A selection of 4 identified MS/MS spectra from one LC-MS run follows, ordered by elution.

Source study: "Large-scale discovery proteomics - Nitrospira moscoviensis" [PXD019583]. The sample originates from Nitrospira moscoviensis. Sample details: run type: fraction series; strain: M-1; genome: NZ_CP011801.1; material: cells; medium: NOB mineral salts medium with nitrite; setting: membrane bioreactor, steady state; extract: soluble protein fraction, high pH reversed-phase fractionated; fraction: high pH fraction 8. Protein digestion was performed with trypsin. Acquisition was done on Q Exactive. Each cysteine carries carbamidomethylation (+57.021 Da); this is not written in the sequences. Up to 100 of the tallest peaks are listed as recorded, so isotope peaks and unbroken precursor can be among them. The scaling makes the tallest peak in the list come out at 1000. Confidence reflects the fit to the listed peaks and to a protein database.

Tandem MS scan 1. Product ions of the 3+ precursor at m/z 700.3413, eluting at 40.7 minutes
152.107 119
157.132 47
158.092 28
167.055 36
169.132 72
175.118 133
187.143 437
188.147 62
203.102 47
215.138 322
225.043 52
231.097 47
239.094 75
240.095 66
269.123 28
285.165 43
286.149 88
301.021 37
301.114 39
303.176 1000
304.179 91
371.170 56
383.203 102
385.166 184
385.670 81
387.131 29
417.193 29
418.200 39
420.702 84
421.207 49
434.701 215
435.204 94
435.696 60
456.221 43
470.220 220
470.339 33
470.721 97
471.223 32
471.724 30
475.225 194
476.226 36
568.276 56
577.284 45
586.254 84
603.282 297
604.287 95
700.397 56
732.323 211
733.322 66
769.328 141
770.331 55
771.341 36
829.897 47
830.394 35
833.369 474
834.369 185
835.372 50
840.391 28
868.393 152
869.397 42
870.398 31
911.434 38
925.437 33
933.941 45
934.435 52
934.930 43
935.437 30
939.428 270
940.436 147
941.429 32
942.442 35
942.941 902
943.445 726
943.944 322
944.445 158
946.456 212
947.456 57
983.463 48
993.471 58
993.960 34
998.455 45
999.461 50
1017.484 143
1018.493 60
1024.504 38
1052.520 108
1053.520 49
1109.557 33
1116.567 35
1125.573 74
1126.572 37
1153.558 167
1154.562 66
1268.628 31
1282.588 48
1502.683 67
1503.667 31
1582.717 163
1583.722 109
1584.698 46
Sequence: LTPERPCEVAITEQGDQR
How sure: confident, 99%
Other candidates: n/a
Elemental formula: C86H143N27O32S
Backbone bonds with an ion: 14 of 17
Neutral mass: 2098.002 Da
Assigned peaks:
y1 175.118
y2 303.176
y3 418.200
y4 475.225
y5 603.282
y6 732.323
y7 833.369
y7 2+ 417.193
y8 946.456
y9 1017.484
y10 1116.567
y13 1502.683
y14 2+ 829.897
y16 2+ 942.941
y17 2+ 993.471
b2 215.138
b8 983.463
b10 1153.558
b10 2+ 577.284
y1-NH3 158.092
y2-H2O 285.165
y2-NH3 286.149
y5-NH3 586.254
y16-H2O 2+ 933.941
b10-H2O 2+ 568.276
a2 187.143
a10 1125.573
int(TE-CO) 203.102
int(TE) 231.097
int(QGD) 301.114
int(PER) 383.203
int(PCE) 387.131
int(PERPCE) 769.328
a2 isotope 188.147
y2 isotope 304.179
y4 isotope 476.226
y5 isotope 604.287
y6 isotope 733.322
int(PERPCE) isotope 770.331
int(PERPCE) 2nd isotope 771.341
y14 2+ isotope 830.394
y7 isotope 834.369
y7 2nd isotope 835.372
y16-H2O 2+ isotope 934.435
y16-H2O 2+ 2nd isotope 934.930
y16-H2O 2+ 3rd isotope 935.437
y16 2+ isotope 943.445
y16 2+ 2nd isotope 943.944
y16 2+ 3rd isotope 944.445
y8 isotope 947.456
y9 isotope 1018.493
a10 isotope 1126.572
b10 isotope 1154.562

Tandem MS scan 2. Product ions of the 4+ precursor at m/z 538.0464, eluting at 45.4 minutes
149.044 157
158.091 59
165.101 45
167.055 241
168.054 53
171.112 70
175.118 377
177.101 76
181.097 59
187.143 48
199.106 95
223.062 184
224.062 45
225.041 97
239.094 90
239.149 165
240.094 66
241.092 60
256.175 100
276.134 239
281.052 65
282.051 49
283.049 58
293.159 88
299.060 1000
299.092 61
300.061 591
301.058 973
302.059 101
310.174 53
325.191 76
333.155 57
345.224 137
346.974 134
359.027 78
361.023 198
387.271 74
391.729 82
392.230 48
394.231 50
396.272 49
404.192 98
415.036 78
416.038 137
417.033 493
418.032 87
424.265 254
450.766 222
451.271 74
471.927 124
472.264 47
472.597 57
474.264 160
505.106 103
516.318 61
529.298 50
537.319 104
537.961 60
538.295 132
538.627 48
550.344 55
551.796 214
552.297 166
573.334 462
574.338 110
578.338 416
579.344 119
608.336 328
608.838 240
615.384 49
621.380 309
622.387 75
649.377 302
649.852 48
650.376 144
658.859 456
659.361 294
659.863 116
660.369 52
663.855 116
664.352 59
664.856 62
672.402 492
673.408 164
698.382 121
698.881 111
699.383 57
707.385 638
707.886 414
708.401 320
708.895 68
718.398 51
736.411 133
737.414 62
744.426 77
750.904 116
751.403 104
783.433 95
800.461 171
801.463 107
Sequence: VRPAPGASPTLSDREVEVLR
How sure: confident, 99%
Other candidates: n/a
Elemental formula: C92H157N29O30
Backbone bonds with an ion: 14 of 19
Neutral mass: 2148.156 Da
Assigned peaks:
y1 175.118
y3 387.271
y4 516.318
y5 615.384
y6 744.426
y7 2+ 450.766
y9 2+ 551.796
y10 2+ 608.336
y11 2+ 658.859
y12 2+ 707.385
y12 3+ 471.927
y13 2+ 750.904
b2 256.175
b4 424.265
b6 578.338
b7 649.377
b7 2+ 325.191
b8 736.411
y1-NH3 158.091
y11-H2O 2+ 649.852
y12-H2O 2+ 698.382
b2-NH3 239.149
b8-H2O 718.398
a4 396.272
a6 550.344
a7 621.380
y7 2+ isotope 451.271
y12 3+ isotope 472.264
y12 3+ 2nd isotope 472.597
y9 2+ isotope 552.297
b6 isotope 579.344
y10 2+ isotope 608.838
a7 isotope 622.387
b7 isotope 650.376
y11 2+ isotope 659.361
y11 2+ 2nd isotope 659.863
y11 2+ 3rd isotope 660.369
y12-H2O 2+ isotope 698.881
y12-H2O 2+ 2nd isotope 699.383
y12 2+ isotope 707.886
b8 isotope 737.414
y13 2+ isotope 751.403

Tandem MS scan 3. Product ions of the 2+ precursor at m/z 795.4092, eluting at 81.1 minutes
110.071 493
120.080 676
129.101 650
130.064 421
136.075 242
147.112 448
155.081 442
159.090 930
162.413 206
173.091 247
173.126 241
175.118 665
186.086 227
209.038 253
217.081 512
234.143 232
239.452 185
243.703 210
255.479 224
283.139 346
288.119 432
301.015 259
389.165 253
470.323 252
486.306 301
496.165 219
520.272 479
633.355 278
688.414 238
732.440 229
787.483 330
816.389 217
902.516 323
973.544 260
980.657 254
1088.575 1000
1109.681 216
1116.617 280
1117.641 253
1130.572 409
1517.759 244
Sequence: ATESLDADVALVMVR
How sure: confident, 99%
Other candidates: n/a
Elemental formula: C67H116N18O24S
Backbone bonds with an ion: 8 of 14
Neutral mass: 1588.804 Da
Assigned peaks:
y1 175.118
y6 688.414
y7 787.483
y8 902.516
y9 973.544
y10 1088.575
b2 173.091
b4 389.165
b2-H2O 155.081

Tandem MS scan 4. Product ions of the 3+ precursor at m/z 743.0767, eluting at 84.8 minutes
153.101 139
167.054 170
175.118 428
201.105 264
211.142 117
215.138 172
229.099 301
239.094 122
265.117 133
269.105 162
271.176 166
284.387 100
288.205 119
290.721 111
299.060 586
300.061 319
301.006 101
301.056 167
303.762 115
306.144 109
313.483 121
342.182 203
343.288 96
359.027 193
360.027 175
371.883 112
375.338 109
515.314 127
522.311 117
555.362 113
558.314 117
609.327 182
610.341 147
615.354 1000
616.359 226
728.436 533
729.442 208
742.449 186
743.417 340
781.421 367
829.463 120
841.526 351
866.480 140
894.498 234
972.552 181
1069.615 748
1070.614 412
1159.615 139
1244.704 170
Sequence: GAKPEGAGLLYTPMLLGAAQIR
How sure: fairly confident, 90%
Other candidates: n/a
Elemental formula: C100H167N27O28S
Backbone bonds with an ion: 9 of 21
Neutral mass: 2226.208 Da
Assigned peaks:
y1 175.118
y2 288.205
y6 615.354
y7 728.436
y8 841.526
y9 972.552
y10 1069.615
b9 781.421
b10 894.498
y2-NH3 271.176
int(PM-CO) 201.105
int(PM) 229.099
int(YT) 265.117
int(PML) 342.182
y6 isotope 616.359
y7 isotope 729.442
y10 isotope 1070.614